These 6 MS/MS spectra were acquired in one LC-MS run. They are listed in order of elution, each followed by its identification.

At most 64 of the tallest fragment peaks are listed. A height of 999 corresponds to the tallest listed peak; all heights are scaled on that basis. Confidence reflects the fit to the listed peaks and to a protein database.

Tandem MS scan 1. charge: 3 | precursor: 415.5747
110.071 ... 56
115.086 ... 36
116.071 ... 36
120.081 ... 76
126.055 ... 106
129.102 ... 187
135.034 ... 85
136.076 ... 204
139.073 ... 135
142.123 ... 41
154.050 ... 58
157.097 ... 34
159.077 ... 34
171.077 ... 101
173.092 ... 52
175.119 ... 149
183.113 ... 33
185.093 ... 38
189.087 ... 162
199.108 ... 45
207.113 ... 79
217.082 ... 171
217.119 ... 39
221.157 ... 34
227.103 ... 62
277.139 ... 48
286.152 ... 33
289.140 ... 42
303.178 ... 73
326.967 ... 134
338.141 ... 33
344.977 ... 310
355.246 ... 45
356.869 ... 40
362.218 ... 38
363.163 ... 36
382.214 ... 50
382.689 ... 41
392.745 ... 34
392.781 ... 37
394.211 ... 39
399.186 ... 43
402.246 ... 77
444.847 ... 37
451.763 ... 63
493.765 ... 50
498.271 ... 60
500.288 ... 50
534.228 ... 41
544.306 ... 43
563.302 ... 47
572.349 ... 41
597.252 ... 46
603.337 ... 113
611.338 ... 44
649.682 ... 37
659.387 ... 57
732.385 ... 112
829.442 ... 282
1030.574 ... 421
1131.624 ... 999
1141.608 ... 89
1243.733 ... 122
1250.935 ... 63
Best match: LTQRSSGLVQR
Chance of being right: 99%
Molecular formula: C51H93N19O17
Matched intensity: 32%
Taxon: Homo sapiens
Ions assigned:
110.071 ... 56 <n/a>
115.086 ... 36 <n/a>
116.071 ... 36 <n/a>
120.081 ... 76 <n/a>
126.055 ... 106 <n/a>
129.102 ... 187 <n/a>
135.034 ... 85 <n/a>
136.076 ... 204 <n/a>
139.073 ... 135 <n/a>
142.123 ... 41 <n/a>
154.050 ... 58 <n/a>
157.097 ... 34 <n/a>
159.077 ... 34 <n/a>
171.077 ... 101 <n/a>
173.092 ... 52 <n/a>
175.119 ... 149 <y1>
183.113 ... 33 <n/a>
185.093 ... 38 <n/a>
189.087 ... 162 <n/a>
199.108 ... 45 <n/a>
207.113 ... 79 <n/a>
217.082 ... 171 <n/a>
217.119 ... 39 <n/a>
221.157 ... 34 <n/a>
227.103 ... 62 <n/a>
277.139 ... 48 <n/a>
286.152 ... 33 <y2-NH3>
289.140 ... 42 <n/a>
303.178 ... 73 <y2>
326.967 ... 134 <n/a>
338.141 ... 33 <n/a>
344.977 ... 310 <n/a>
355.246 ... 45 <n/a>
356.869 ... 40 <n/a>
362.218 ... 38 <n/a>
363.163 ... 36 <n/a>
382.214 ... 50 <n/a>
382.689 ... 41 <n/a>
392.745 ... 34 <n/a>
392.781 ... 37 <n/a>
394.211 ... 39 <n/a>
399.186 ... 43 <n/a>
402.246 ... 77 <y3>
444.847 ... 37 <n/a>
451.763 ... 63 <y8^2>
493.765 ... 50 <n/a>
498.271 ... 60 <n/a>
500.288 ... 50 <n/a>
534.228 ... 41 <n/a>
544.306 ... 43 <n/a>
563.302 ... 47 <n/a>
572.349 ... 41 <y5>
597.252 ... 46 <n/a>
603.337 ... 113 <n/a>
611.338 ... 44 <n/a>
649.682 ... 37 <n/a>
659.387 ... 57 <y6>
732.385 ... 112 <n/a>
829.442 ... 282 <n/a>
1030.574 ... 421 <y9>
1131.624 ... 999 <y10>
1141.608 ... 89 <n/a>
1243.733 ... 122 <n/a>
1250.935 ... 63 <n/a>

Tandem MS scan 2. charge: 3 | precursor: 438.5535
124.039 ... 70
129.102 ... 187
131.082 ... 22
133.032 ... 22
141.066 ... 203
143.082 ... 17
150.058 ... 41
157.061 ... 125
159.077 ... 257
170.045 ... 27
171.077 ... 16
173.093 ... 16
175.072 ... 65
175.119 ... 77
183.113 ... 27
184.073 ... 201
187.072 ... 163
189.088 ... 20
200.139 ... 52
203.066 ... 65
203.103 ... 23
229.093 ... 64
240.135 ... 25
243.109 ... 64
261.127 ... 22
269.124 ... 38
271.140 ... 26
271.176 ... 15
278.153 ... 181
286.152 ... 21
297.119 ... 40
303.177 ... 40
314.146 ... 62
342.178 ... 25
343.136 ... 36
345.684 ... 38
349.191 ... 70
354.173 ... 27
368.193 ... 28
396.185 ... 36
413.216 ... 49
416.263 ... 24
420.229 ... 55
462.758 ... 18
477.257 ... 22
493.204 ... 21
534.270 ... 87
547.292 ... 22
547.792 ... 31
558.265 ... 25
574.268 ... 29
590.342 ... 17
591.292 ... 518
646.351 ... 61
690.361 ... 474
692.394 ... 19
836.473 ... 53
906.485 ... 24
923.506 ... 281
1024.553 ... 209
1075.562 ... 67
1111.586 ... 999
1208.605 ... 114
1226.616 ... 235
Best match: SDSTSQTIYRR
Chance of being right: 99%
Molecular formula: C53H88N18O21
Matched intensity: 36%
Taxon: Homo sapiens
Ions assigned:
124.039 ... 70 <n/a>
129.102 ... 187 <n/a>
131.082 ... 22 <n/a>
133.032 ... 22 <n/a>
141.066 ... 203 <n/a>
143.082 ... 17 <n/a>
150.058 ... 41 <n/a>
157.061 ... 125 <n/a>
159.077 ... 257 <n/a>
170.045 ... 27 <n/a>
171.077 ... 16 <n/a>
173.093 ... 16 <n/a>
175.072 ... 65 <a2>
175.119 ... 77 <y1>
183.113 ... 27 <n/a>
184.073 ... 201 <n/a>
187.072 ... 163 <n/a>
189.088 ... 20 <n/a>
200.139 ... 52 <n/a>
203.066 ... 65 <b2>
203.103 ... 23 <n/a>
229.093 ... 64 <n/a>
240.135 ... 25 <n/a>
243.109 ... 64 <n/a>
261.127 ... 22 <n/a>
269.124 ... 38 <n/a>
271.140 ... 26 <n/a>
271.176 ... 15 <n/a>
278.153 ... 181 <n/a>
286.152 ... 21 <n/a>
297.119 ... 40 <n/a>
303.177 ... 40 <n/a>
314.146 ... 62 <n/a>
342.178 ... 25 <n/a>
343.136 ... 36 <n/a>
345.684 ... 38 <n/a>
349.191 ... 70 <n/a>
354.173 ... 27 <n/a>
368.193 ... 28 <n/a>
396.185 ... 36 <n/a>
413.216 ... 49 <n/a>
416.263 ... 24 <n/a>
420.229 ... 55 <n/a>
462.758 ... 18 <n/a>
477.257 ... 22 <y3-NH3>
493.204 ... 21 <n/a>
534.270 ... 87 <n/a>
547.292 ... 22 <y9-H2O^2>
547.792 ... 31 <n/a>
558.265 ... 25 <n/a>
574.268 ... 29 <n/a>
590.342 ... 17 <y4-NH3>
591.292 ... 518 <n/a>
646.351 ... 61 <n/a>
690.361 ... 474 <n/a>
692.394 ... 19 <n/a>
836.473 ... 53 <y6>
906.485 ... 24 <y7-NH3>
923.506 ... 281 <y7>
1024.553 ... 209 <y8>
1075.562 ... 67 <n/a>
1111.586 ... 999 <y9>
1208.605 ... 114 <y10-H2O>
1226.616 ... 235 <y10>
Likely also present: GEVGNAAKM [z=2] - y1 150.06, b2 187.07, y2 278.15, y3 349.19, y4 420.23, y5 534.27, y6 591.29, y7 690.36

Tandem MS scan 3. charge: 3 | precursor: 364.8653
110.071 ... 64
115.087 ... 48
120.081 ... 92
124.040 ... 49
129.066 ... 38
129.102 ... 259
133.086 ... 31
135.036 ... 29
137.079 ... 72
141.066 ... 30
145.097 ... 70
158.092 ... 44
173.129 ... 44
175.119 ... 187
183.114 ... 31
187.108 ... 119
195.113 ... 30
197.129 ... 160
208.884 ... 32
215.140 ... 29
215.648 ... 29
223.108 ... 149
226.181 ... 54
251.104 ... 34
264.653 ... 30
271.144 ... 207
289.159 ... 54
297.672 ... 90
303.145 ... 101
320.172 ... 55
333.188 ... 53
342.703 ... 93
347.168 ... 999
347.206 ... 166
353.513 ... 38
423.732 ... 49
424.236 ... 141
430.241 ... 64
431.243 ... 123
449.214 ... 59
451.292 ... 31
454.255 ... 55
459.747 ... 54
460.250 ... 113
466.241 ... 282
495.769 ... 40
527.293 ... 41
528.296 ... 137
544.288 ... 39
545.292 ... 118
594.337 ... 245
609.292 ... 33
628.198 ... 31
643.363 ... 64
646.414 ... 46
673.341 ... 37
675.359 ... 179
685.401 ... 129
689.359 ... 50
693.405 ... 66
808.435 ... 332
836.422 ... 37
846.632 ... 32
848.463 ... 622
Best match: NAVDVKQYR
Chance of being right: 99%
Molecular formula: C47H77N15O15
Matched intensity: 24%
Taxon: Homo sapiens
Ions assigned:
110.071 ... 64 <n/a>
115.087 ... 48 <n/a>
120.081 ... 92 <n/a>
124.040 ... 49 <n/a>
129.066 ... 38 <n/a>
129.102 ... 259 <n/a>
133.086 ... 31 <n/a>
135.036 ... 29 <n/a>
137.079 ... 72 <n/a>
141.066 ... 30 <n/a>
145.097 ... 70 <n/a>
158.092 ... 44 <a2>
173.129 ... 44 <n/a>
175.119 ... 187 <y1>
183.114 ... 31 <n/a>
187.108 ... 119 <n/a>
195.113 ... 30 <n/a>
197.129 ... 160 <n/a>
208.884 ... 32 <n/a>
215.140 ... 29 <n/a>
215.648 ... 29 <n/a>
223.108 ... 149 <n/a>
226.181 ... 54 <n/a>
251.104 ... 34 <n/a>
264.653 ... 30 <n/a>
271.144 ... 207 <n/a>
289.159 ... 54 <y4-NH3^2>
297.672 ... 90 <y4^2>
303.145 ... 101 <n/a>
320.172 ... 55 <y2-H2O>
333.188 ... 53 <n/a>
342.703 ... 93 <n/a>
347.168 ... 999 <n/a>
347.206 ... 166 <y5^2>
353.513 ... 38 <n/a>
423.732 ... 49 <n/a>
424.236 ... 141 <n/a>
430.241 ... 64 <n/a>
431.243 ... 123 <n/a>
449.214 ... 59 <y3-NH3>
451.292 ... 31 <n/a>
454.255 ... 55 <y7^2>
459.747 ... 54 <n/a>
460.250 ... 113 <n/a>
466.241 ... 282 <y3>
495.769 ... 40 <n/a>
527.293 ... 41 <n/a>
528.296 ... 137 <n/a>
544.288 ... 39 <n/a>
545.292 ... 118 <n/a>
594.337 ... 245 <y4>
609.292 ... 33 <n/a>
628.198 ... 31 <n/a>
643.363 ... 64 <n/a>
646.414 ... 46 <n/a>
673.341 ... 37 <n/a>
675.359 ... 179 <n/a>
685.401 ... 129 <n/a>
689.359 ... 50 <n/a>
693.405 ... 66 <y5>
808.435 ... 332 <y6>
836.422 ... 37 <n/a>
846.632 ... 32 <n/a>
848.463 ... 622 <n/a>

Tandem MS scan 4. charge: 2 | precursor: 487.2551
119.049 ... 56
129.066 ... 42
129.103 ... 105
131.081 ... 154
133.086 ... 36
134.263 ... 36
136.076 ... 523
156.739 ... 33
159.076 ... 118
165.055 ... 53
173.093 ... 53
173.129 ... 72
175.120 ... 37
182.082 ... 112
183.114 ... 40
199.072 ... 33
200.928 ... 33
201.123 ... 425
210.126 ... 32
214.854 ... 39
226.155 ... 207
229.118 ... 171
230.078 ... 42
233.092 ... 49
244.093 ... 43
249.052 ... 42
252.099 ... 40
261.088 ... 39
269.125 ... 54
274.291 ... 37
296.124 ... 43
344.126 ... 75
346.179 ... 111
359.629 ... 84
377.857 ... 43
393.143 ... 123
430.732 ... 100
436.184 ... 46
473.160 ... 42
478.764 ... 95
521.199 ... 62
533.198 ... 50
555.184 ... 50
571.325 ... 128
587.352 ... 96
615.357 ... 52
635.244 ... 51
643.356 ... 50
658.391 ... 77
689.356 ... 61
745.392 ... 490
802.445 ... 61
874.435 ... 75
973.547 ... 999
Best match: VESSPKPMV
Chance of being right: 95%
Molecular formula: C42H72N10O14S
Matched intensity: 24%
Taxon: Homo sapiens
Ions assigned:
119.049 ... 56 <n/a>
129.066 ... 42 <n/a>
129.103 ... 105 <n/a>
131.081 ... 154 <n/a>
133.086 ... 36 <n/a>
134.263 ... 36 <n/a>
136.076 ... 523 <n/a>
156.739 ... 33 <n/a>
159.076 ... 118 <n/a>
165.055 ... 53 <n/a>
173.093 ... 53 <n/a>
173.129 ... 72 <n/a>
175.120 ... 37 <n/a>
182.082 ... 112 <n/a>
183.114 ... 40 <n/a>
199.072 ... 33 <n/a>
200.928 ... 33 <n/a>
201.123 ... 425 <a2>
210.126 ... 32 <n/a>
214.854 ... 39 <n/a>
226.155 ... 207 <n/a>
229.118 ... 171 <b2>
230.078 ... 42 <n/a>
233.092 ... 49 <n/a>
244.093 ... 43 <n/a>
249.052 ... 42 <n/a>
252.099 ... 40 <n/a>
261.088 ... 39 <n/a>
269.125 ... 54 <n/a>
274.291 ... 37 <n/a>
296.124 ... 43 <n/a>
344.126 ... 75 <n/a>
346.179 ... 111 <y3>
359.629 ... 84 <n/a>
377.857 ... 43 <n/a>
393.143 ... 123 <n/a>
430.732 ... 100 <n/a>
436.184 ... 46 <n/a>
473.160 ... 42 <n/a>
478.764 ... 95 <n/a>
521.199 ... 62 <n/a>
533.198 ... 50 <n/a>
555.184 ... 50 <n/a>
571.325 ... 128 <y5>
587.352 ... 96 <n/a>
615.357 ... 52 <n/a>
635.244 ... 51 <n/a>
643.356 ... 50 <n/a>
658.391 ... 77 <n/a>
689.356 ... 61 <n/a>
745.392 ... 490 <y7>
802.445 ... 61 <n/a>
874.435 ... 75 <y8>
973.547 ... 999 <n/a>

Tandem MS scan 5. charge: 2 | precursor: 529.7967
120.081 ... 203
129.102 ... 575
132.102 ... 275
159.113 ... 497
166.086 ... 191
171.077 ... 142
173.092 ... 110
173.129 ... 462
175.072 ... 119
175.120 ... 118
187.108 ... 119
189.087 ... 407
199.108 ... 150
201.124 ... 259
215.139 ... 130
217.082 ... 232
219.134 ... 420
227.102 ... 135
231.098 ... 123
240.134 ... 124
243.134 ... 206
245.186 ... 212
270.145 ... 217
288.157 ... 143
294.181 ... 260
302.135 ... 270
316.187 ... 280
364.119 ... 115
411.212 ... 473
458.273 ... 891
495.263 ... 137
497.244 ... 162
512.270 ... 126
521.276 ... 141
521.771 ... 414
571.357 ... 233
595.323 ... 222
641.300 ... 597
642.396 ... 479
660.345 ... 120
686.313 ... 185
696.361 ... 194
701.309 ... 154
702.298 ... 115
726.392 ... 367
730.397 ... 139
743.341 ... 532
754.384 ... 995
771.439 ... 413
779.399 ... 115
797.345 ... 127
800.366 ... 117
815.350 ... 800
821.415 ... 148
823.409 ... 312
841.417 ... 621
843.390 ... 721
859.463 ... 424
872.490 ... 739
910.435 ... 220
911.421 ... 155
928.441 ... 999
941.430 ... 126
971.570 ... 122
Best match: SVTEAIPVSR
Chance of being right: 99%
Molecular formula: C45H79N13O16
Matched intensity: 21%
Taxon: Homo sapiens
Ions assigned:
120.081 ... 203 <n/a>
129.102 ... 575 <n/a>
132.102 ... 275 <n/a>
159.113 ... 497 <a2>
166.086 ... 191 <n/a>
171.077 ... 142 <n/a>
173.092 ... 110 <n/a>
173.129 ... 462 <n/a>
175.072 ... 119 <n/a>
175.120 ... 118 <y1>
187.108 ... 119 <b2>
189.087 ... 407 <n/a>
199.108 ... 150 <n/a>
201.124 ... 259 <n/a>
215.139 ... 130 <n/a>
217.082 ... 232 <n/a>
219.134 ... 420 <n/a>
227.102 ... 135 <n/a>
231.098 ... 123 <n/a>
240.134 ... 124 <n/a>
243.134 ... 206 <n/a>
245.186 ... 212 <n/a>
270.145 ... 217 <b3-H2O>
288.157 ... 143 <b3>
294.181 ... 260 <n/a>
302.135 ... 270 <internal-TEA>
316.187 ... 280 <n/a>
364.119 ... 115 <n/a>
411.212 ... 473 <n/a>
458.273 ... 891 <y4>
495.263 ... 137 <n/a>
497.244 ... 162 <n/a>
512.270 ... 126 <n/a>
521.276 ... 141 <n/a>
521.771 ... 414 <n/a>
571.357 ... 233 <y5>
595.323 ... 222 <n/a>
641.300 ... 597 <n/a>
642.396 ... 479 <y6>
660.345 ... 120 <n/a>
686.313 ... 185 <n/a>
696.361 ... 194 <n/a>
701.309 ... 154 <n/a>
702.298 ... 115 <n/a>
726.392 ... 367 <n/a>
730.397 ... 139 <n/a>
743.341 ... 532 <n/a>
754.384 ... 995 <n/a>
771.439 ... 413 <y7>
779.399 ... 115 <n/a>
797.345 ... 127 <n/a>
800.366 ... 117 <n/a>
815.350 ... 800 <n/a>
821.415 ... 148 <n/a>
823.409 ... 312 <n/a>
841.417 ... 621 <n/a>
843.390 ... 721 <n/a>
859.463 ... 424 <n/a>
872.490 ... 739 <y8>
910.435 ... 220 <n/a>
911.421 ... 155 <n/a>
928.441 ... 999 <n/a>
941.430 ... 126 <n/a>
971.570 ... 122 <n/a>

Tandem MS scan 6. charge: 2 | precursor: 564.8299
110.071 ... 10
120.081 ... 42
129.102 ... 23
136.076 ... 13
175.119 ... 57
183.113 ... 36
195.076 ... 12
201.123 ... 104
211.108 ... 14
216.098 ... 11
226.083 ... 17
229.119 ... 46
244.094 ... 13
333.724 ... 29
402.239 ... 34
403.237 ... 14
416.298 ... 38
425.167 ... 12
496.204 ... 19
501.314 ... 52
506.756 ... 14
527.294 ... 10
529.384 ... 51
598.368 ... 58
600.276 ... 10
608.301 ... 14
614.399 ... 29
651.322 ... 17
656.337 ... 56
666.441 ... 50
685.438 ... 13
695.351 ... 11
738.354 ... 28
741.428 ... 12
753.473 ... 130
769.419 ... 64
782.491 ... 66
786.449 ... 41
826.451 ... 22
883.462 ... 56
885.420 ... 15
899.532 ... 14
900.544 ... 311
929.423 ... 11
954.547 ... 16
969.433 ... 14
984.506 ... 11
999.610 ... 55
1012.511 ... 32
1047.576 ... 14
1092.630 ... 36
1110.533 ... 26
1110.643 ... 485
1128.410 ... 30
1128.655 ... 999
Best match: EVFSHILKR
Chance of being right: 99%
Molecular formula: C52H85N15O13
Matched intensity: 58%
Taxon: Homo sapiens
Ions assigned:
110.071 ... 10 <immonium H>
120.081 ... 42 <immonium F>
129.102 ... 23 <n/a>
136.076 ... 13 <n/a>
175.119 ... 57 <y1>
183.113 ... 36 <n/a>
195.076 ... 12 <n/a>
201.123 ... 104 <a2>
211.108 ... 14 <b2-H2O>
216.098 ... 11 <n/a>
226.083 ... 17 <n/a>
229.119 ... 46 <b2>
244.094 ... 13 <n/a>
333.724 ... 29 <y5^2>
402.239 ... 34 <n/a>
403.237 ... 14 <n/a>
416.298 ... 38 <y3>
425.167 ... 12 <n/a>
496.204 ... 19 <n/a>
501.314 ... 52 <n/a>
506.756 ... 14 <n/a>
527.294 ... 10 <n/a>
529.384 ... 51 <y4>
598.368 ... 58 <n/a>
600.276 ... 10 <b5>
608.301 ... 14 <n/a>
614.399 ... 29 <n/a>
651.322 ... 17 <n/a>
656.337 ... 56 <n/a>
666.441 ... 50 <y5>
685.438 ... 13 <n/a>
695.351 ... 11 <b6-H2O>
738.354 ... 28 <n/a>
741.428 ... 12 <n/a>
753.473 ... 130 <y6>
769.419 ... 64 <n/a>
782.491 ... 66 <n/a>
786.449 ... 41 <n/a>
826.451 ... 22 <b7>
883.462 ... 56 <n/a>
885.420 ... 15 <n/a>
899.532 ... 14 <n/a>
900.544 ... 311 <y7>
929.423 ... 11 <n/a>
954.547 ... 16 <b8>
969.433 ... 14 <n/a>
984.506 ... 11 <n/a>
999.610 ... 55 <y8>
1012.511 ... 32 <n/a>
1047.576 ... 14 <n/a>
1092.630 ... 36 <n/a>
1110.533 ... 26 <n/a>
1110.643 ... 485 <n/a>
1128.410 ... 30 <n/a>
1128.655 ... 999 <precursor>
Likely also present: RLQEEINEV [z=2] - b4 527.29, b5 656.34, b6 769.42, b7 883.46, b8 1012.51

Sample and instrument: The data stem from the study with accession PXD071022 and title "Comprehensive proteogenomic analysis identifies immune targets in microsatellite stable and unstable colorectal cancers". The sample derives from Homo sapiens. Recorded for this sample: material: primary tumor tissue (colon); clinical group: colorectal adenocarcinoma; extract: HLA class I peptides (W6/32 immunoprecipitation). No protease was added before measurement. Spectrometer: Orbitrap Ascend.